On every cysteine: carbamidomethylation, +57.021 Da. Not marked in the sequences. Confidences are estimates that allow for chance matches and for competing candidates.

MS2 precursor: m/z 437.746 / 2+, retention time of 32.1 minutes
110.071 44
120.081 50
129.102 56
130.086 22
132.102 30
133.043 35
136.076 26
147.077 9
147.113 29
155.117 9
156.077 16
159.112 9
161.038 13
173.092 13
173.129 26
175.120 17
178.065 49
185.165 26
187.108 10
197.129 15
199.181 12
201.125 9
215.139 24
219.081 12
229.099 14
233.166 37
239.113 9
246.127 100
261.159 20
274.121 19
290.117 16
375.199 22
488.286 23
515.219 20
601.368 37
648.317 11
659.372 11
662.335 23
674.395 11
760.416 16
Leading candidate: CIIINNK - low / CLIINNK - low
What each peak is for the first candidate: 246.13 -> a2+ | 129.10 -> y1-H2O+ | 601.37 -> y5+ | 133.04 -> a1+ | 147.11 -> y1+ | 488.29 -> y4+ | 130.09 -> y1-NH3+ | 375.20 -> y3+ | 261.16 -> y2+ | 274.12 -> b2+

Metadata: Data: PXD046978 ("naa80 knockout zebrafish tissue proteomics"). The sample analysed here came from Danio rerio. Sample details: material: gut; genotype: wild type. Proteolysis was carried out with trypsin. The peptide ions were fragmented by HCD; the mass spectrometer was Orbitrap Exploris 480.